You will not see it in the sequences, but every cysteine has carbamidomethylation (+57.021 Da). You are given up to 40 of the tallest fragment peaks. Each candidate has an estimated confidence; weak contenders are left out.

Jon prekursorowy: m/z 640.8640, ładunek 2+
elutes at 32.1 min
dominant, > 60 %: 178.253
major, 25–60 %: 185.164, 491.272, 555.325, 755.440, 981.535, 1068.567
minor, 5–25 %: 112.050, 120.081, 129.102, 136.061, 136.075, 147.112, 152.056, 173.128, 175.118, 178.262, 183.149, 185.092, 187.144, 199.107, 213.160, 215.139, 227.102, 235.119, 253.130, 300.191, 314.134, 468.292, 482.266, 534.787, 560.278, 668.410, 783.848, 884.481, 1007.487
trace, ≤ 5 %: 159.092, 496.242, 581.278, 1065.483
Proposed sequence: VISPESLSPPVR
Certainty: 0.99
PTMs: none
Precursor mass error: -0.1 ppm
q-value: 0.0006
From protein: Acyl-CoA dehydrogenase family member 10 (ACAD10, Q6JQN1)
Taxon: Homo sapiens
Peak labels: y1 175.118, internal SP 185.092, a2 185.164, internal PE-CO 199.107, b2 213.160, internal PE 227.102, b3 300.191, internal SPE 314.134, y4 468.292, y9-H2O^2+ 482.266, y9^2+ 491.272, y10^2+ 534.787, y5 555.325, y6 668.410, y7 755.440, y8 884.481, y9 981.535, y10 1068.567

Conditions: Sample species: Homo sapiens. The enzyme used for digestion was trypsin. The measurements used Orbitrap Fusion Lumos as the mass spectrometer and HCD for fragmentation.